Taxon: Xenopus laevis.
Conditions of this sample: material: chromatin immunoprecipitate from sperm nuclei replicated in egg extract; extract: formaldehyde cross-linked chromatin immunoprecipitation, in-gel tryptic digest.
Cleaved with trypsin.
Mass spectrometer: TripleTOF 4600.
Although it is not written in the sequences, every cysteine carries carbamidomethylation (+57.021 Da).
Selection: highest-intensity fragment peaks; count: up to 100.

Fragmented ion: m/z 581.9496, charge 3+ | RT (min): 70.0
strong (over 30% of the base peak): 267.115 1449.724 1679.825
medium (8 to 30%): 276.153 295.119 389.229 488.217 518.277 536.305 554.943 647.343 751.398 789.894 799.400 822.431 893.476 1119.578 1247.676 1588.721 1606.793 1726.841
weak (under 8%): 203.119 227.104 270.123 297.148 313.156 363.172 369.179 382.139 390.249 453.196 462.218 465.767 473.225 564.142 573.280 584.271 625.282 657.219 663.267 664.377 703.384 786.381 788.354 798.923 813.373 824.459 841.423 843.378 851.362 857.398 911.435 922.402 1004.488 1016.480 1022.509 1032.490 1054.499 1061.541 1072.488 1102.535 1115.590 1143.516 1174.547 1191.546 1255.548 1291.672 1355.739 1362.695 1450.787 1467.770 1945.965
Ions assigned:
  1449.724 y13
  267.115 a2
  1119.578 y10
  751.398 y6
  822.431 y7
  536.305 y4
  276.153 y2
  893.476 y8
  789.894 y14-H2O^2+
  647.343 y5-NH3
  488.217 b9-H2O^2+
  1247.676 y11
  664.377 y5
  922.402 b8
  227.104 internal PE
  369.179 internal PEAA
  453.196 b8-NH3^2+
  1004.488 y9-H2O
  851.362 b7
  1022.509 y9
  584.271 internal PEAASQ
  382.139 b3
  1362.695 y12
  1102.535 y10-NH3
Suggested sequence: M[Oxidation]FSDKPEAASQFIEK (0.99)
Modifications: oxidation on M1 | Molecular formula: C77H118N18O26S | Precursor mass error: +4.8 ppm | Intensity explained: 43% | Bonds covered: 11 of 14 | Protein's organism: Xenopus laevis